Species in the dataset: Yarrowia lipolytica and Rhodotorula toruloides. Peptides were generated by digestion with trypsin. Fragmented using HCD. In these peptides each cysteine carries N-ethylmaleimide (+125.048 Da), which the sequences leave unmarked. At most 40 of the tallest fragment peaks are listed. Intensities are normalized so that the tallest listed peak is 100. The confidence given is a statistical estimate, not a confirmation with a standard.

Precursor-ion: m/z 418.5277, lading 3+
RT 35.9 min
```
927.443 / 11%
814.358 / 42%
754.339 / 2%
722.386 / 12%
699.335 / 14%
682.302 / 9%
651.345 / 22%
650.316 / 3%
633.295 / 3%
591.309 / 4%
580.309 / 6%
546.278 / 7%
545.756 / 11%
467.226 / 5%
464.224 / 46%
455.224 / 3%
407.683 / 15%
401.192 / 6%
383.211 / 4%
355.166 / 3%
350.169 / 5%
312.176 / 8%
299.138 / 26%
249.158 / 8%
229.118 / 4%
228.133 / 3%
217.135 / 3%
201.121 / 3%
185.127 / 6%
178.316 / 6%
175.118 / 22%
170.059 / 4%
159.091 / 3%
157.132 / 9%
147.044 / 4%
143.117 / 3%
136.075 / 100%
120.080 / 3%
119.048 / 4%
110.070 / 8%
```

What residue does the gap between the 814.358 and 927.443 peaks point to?
Observed 113.085, residue mass 113.084, matched to leucine or isoleucine (L/I).

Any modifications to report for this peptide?
Yes. Reportable: oxidation on H5.

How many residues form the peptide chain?
The peptide is 9 residues long.

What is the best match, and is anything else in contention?
YYLDH[Oxidation]YAHR
Conf.: 90%

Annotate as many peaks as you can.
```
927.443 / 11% [y7]
814.358 / 42% [y6]
754.339 / 2% [unknown]
722.386 / 12% [unknown]
699.335 / 14% [y5]
682.302 / 9% [y5-NH3]
651.345 / 22% [unknown]
650.316 / 3% [unknown]
633.295 / 3% [unknown]
591.309 / 4% [unknown]
580.309 / 6% [unknown]
546.278 / 7% [y4]
545.756 / 11% [y8++]
467.226 / 5% [unknown]
464.224 / 46% [y7++]
455.224 / 3% [y7-H2O++]
407.683 / 15% [y6++]
401.192 / 6% [unknown]
383.211 / 4% [y3]
355.166 / 3% [unknown]
350.169 / 5% [y5++]
312.176 / 8% [y2]
299.138 / 26% [a2]
249.158 / 8% [unknown]
229.118 / 4% [LD internal]
228.133 / 3% [unknown]
217.135 / 3% [unknown]
201.121 / 3% [LD-CO internal]
185.127 / 6% [unknown]
178.316 / 6% [unknown]
175.118 / 22% [y1]
170.059 / 4% [unknown]
159.091 / 3% [unknown]
157.132 / 9% [unknown]
147.044 / 4% [unknown]
143.117 / 3% [unknown]
136.075 / 100% [Y immonium]
120.080 / 3% [unknown]
119.048 / 4% [unknown]
110.070 / 8% [H immonium]
```

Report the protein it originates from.
Amidophosphoribosyltransferase (RHTO0S_07e06106g, A0A061AZL1, Rhodotorula toruloides), residues 115 to 123; number of other genes with the same peptide: 2.